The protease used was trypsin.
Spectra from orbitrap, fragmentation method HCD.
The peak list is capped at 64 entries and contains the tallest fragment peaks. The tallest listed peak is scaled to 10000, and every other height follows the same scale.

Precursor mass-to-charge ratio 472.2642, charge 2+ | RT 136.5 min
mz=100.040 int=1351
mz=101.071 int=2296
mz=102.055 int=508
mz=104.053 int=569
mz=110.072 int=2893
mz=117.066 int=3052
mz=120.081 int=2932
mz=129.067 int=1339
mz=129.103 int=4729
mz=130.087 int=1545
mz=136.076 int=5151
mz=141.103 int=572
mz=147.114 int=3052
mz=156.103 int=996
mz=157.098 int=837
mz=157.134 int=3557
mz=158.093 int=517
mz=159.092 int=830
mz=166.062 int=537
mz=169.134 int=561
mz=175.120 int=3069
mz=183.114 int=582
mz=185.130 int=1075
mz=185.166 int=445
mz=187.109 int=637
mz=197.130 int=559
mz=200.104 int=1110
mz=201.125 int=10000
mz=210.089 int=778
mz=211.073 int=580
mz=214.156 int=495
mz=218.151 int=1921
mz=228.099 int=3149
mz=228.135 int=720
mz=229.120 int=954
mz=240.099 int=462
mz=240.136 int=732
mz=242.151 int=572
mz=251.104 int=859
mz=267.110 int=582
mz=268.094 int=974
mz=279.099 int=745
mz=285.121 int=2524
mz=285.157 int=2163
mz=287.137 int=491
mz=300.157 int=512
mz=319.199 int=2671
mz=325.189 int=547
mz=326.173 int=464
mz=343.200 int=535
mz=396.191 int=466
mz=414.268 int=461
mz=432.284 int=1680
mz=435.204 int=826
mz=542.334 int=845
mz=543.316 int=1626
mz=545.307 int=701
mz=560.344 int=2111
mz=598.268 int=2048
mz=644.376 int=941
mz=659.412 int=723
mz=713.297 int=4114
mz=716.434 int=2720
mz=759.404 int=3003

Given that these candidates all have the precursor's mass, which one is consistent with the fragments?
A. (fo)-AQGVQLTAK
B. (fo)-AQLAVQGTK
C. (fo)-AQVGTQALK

Candidate A, (fo)-AQGVQLTAK.

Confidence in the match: 85%
Peak annotations: b1 (100.040); imm. Q (101.071); y1-H2O (129.103); y1-NH3 (130.087); y1 (147.114); int(GV) (157.098); a2 (200.104); y2-NH3 (201.125); b2-H2O (210.089); b2-NH3 (211.073); int(QL-CO) (214.156); y2 (218.151); b2 (228.099); int(VQ) (228.135); int(QL) (242.151); b3-H2O (267.110); b3-NH3 (268.094); b3 (285.121); int(QGV) (285.157); y3 (319.199); int(QLT-H2O) (325.189); int(QLT) (343.200); y4 (432.284); y5-H2O (542.334); y5-NH3 (543.316); y5 (560.344); y6 (659.412); y7 (716.434)